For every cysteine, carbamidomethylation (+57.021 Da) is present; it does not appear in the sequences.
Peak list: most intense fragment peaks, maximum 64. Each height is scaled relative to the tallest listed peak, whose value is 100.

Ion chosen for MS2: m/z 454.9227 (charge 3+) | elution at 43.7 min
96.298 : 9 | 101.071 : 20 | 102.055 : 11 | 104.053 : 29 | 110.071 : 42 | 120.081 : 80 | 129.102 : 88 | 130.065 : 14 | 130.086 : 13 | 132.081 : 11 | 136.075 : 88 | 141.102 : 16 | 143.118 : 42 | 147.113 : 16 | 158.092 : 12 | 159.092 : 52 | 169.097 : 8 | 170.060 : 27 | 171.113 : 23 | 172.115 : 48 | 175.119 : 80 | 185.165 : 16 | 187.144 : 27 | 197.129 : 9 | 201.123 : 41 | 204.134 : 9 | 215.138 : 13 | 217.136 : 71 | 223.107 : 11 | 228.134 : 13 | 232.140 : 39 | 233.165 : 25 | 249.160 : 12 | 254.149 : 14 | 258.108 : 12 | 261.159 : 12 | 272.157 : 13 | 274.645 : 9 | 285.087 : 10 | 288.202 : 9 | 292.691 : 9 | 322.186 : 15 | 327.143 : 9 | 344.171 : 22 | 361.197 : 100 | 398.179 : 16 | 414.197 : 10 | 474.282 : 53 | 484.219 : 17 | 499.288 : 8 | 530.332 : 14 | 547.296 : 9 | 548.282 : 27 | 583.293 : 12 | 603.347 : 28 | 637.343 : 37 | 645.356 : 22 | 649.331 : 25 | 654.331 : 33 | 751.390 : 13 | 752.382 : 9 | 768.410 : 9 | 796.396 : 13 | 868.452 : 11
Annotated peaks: 101.071 [imm. Q]; 102.055 [imm. E]; 136.075 [imm. Y]; 158.092 [y1-NH3]; 159.092 [imm. W]; 175.119 [y1]; 344.171 [y2-NH3]; 361.197 [y2]; 474.282 [y3]; 499.288 [b4]; 637.343 [y4]; 751.390 [y5]
Shortlist:
#1 LKQELNYLWR, 0.99
Modifications: none
Theoretical neutral mass: 1361.7456 Da
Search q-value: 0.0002
Protein's organism: Escherichia coli
Order taken from the database: L1-E4

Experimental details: The origin of the sample is Escherichia coli. Protein cleavage by trypsin. Mass spectrometer: Q Exactive. Fragmentation method: HCD.